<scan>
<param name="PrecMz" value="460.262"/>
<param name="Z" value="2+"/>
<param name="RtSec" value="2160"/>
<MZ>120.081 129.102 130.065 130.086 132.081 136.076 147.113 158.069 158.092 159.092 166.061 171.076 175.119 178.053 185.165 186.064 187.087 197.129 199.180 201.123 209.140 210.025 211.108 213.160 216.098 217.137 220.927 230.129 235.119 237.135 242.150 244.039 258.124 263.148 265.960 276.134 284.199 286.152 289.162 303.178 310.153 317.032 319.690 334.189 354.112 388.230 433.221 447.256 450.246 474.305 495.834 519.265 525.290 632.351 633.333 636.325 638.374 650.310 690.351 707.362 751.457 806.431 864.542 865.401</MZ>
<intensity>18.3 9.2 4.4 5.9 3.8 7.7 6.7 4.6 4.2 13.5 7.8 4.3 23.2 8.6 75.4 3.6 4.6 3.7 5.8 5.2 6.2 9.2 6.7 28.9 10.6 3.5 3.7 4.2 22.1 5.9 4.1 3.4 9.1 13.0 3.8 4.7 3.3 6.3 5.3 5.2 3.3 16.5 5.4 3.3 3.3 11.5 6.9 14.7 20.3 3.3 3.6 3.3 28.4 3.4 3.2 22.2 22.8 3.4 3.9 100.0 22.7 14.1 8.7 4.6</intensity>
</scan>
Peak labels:
- y1, 175.12
- y2, 303.18
- y3, 450.25
- y4, 636.33
- y5, 707.36
- y6, 806.43
- b2, 213.16
- b3, 284.20
- y1-NH3, 158.09
- y2-NH3, 286.15
- y3-NH3, 433.22
- y4-NH3++, 310.15
- a2, 185.17
- int. AW-CO, 230.13
- int. AW, 258.12
- int. FQ, 276.13
- immonium F, 120.08
- immonium W, 159.09
Best hit: LVAWFQR (confidence 99%)
Modifications: none
Molecular formula: C45H66N12O9
Share of listed intensity explained: 51%
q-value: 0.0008
Organism: Homo sapiens
Order not shown by the fragments: none
Likely co-fragmented peptide: IPHVQGMSQILIHVNR/4 at m/z 461.26, with y2 289.16, y3 388.23, y4 525.29, b6 632.35, y5 638.37, y6 751.46, y7 864.54

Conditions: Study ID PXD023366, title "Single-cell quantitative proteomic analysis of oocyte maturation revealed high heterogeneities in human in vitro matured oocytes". The sample originates from Homo sapiens. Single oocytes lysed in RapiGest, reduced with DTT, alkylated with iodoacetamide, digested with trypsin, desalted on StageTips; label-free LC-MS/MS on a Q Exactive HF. The sample: material: oocyte (single cell); time: germinal vesicle stage; treatment: none (immature). The protein sample was treated with trypsin for digestion. These are HCD spectra acquired on Q Exactive HF.